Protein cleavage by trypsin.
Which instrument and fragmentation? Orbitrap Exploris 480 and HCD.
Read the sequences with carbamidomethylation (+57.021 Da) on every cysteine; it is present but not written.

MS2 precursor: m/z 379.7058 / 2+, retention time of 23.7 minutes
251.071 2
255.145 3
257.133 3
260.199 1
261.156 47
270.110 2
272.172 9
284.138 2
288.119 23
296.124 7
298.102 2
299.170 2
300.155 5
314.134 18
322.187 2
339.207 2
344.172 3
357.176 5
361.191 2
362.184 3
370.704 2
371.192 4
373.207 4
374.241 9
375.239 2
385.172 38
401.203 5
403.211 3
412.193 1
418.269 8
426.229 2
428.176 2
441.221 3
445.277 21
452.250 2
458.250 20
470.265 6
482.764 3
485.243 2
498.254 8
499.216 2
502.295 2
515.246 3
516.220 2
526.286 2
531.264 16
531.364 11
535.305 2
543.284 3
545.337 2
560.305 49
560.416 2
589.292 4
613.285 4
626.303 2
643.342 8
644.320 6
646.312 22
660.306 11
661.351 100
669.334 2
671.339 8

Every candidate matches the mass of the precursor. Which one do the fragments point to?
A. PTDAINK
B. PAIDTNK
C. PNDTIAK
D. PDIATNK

A fits best. Matched b and y ions per candidate: 8 for A, 3 for B, 2 for C and 3 for D.

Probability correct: 98%
Peak identities:
y6: 661.351
y5: 560.305
y2: 261.156
b4: 385.172
TDA internal: 288.119
y4: 445.277
b3: 314.134
y3: 374.241
b5: 498.254
y6-H2O: 643.342
b3-H2O: 296.124
y6-NH3: 644.320
TDAI internal: 401.203
DAI internal: 300.155
a4: 357.176
p-NH3 2+: 371.192
AIN internal: 299.170
TDA-H2O internal: 270.110
p-H2O 2+: 370.704